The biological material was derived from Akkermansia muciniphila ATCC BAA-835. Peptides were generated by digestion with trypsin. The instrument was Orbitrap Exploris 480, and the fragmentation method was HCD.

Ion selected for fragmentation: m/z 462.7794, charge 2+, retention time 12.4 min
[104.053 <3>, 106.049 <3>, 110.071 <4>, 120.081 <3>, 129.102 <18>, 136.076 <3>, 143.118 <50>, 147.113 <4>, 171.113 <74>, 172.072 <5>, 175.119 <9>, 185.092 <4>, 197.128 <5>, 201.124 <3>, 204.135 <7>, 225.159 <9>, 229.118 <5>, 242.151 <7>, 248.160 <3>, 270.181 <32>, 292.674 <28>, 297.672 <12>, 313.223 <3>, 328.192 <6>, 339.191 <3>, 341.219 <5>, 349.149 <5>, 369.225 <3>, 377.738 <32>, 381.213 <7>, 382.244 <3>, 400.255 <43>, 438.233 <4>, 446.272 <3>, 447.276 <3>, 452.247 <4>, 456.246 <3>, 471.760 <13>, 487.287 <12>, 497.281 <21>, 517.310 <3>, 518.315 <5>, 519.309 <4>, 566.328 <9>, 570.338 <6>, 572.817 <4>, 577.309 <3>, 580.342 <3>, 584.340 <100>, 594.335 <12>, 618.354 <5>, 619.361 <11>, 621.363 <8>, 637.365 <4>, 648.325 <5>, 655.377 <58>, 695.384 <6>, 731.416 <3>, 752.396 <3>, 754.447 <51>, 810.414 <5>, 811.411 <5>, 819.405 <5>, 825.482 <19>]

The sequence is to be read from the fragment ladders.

The precursor m/z of 462.7794 at charge 2+ translates to a neutral mass of 923.544 Da.

y series read C-terminus first; origin at water plus a proton (19.018):
y1 147.113: +128.095 = K
y2 204.135: +57.022 = G
y4 400.255: +196.120 = a gap that could be P + V
y5 487.287: +87.032 = S
y6 584.340: +97.053 = P
y7 655.377: +71.037 = A
y8 754.447: +99.070 = V
y9 825.482: +71.035 = A
Step from the final y ion to the whole peptide (MH+): 99.07 = V

b series, read from the N-terminus, beginning at a proton (1.007):
b2 171.113: +170.106 = a gap that could be A + V, or G + L/I
b3 270.181: +99.068 = V
b4 341.219: +71.038 = A

Sequence with mass gaps: VAVAPS{196.120}GK.

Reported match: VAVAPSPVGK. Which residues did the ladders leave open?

196.120 Da is PV, whose residues add up to 196.121.
Calculated mass 923.544 Da; observed 923.544 Da.

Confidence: 0.99
Annotation: 129.102: y1-H2O | 143.118: a2 | 147.113: y1 | 171.113: b2 | 185.092: internal-PS | 197.128: internal-PV | 204.135: y2 | 242.151: internal-AVA | 270.181: b3 | 292.674: y6 2+ | 313.223: a4 | 328.192: y7 2+ | 341.219: b4 | 381.213: internal-PSPV | 382.244: y4-H2O | 400.255: y4 | 438.233: internal-PSPVG | 487.287: y5 | 566.328: y6-H2O | 584.340: y6 | 637.365: y7-H2O | 655.377: y7 | 754.447: y8 | 825.482: y9